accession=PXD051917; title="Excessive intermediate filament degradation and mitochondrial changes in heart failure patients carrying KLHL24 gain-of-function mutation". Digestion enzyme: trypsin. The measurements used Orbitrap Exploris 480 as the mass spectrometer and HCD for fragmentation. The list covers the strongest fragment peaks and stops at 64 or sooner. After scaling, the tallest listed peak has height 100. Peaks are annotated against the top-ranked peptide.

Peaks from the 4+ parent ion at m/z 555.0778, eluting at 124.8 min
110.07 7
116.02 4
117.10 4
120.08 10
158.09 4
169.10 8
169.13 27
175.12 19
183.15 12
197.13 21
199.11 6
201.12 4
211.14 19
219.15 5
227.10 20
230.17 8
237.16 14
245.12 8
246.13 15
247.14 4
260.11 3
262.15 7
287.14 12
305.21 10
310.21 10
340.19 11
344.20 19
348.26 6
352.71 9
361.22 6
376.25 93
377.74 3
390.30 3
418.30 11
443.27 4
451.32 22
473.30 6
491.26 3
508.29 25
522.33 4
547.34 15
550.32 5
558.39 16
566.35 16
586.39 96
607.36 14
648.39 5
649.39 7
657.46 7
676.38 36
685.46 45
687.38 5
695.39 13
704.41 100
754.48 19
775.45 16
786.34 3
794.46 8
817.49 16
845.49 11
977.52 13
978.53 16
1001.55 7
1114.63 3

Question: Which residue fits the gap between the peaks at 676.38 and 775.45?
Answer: gap=99.07; residue=valine (V); residue mass=99.07

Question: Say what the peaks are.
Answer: 451.32 -> y(1) | 566.35 -> y(2) | 695.39 -> y(3) | 794.46 -> y(4) | 418.30 -> b(1) | 547.34 -> b(2) | 676.38 -> b(3) | 775.45 -> b(4) | 1001.55 -> b(6) | 1114.63 -> b(7) | 390.30 -> a(1) | 648.39 -> a(3) | 305.21 -> intact tag

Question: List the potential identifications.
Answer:
* [TMTpro]-IEEVPELPLVVEDK[TMTpro] (very strong, 99%)
Probable co-eluting peptide: [TMTpro]-APLVC[Carbamidomethyl]LPVFVSR/3 at m/z 554.66, with 175.12 -> y(1) | 262.15 -> y(2) | 361.22 -> y(3) | 473.30 -> b(2) | 508.29 -> y(4) | 586.39 -> b(3) | 607.36 -> y(5) | 685.46 -> b(4) | 704.41 -> y(6) | 817.49 -> y(7) | 845.49 -> b(5) | 977.52 -> y(8)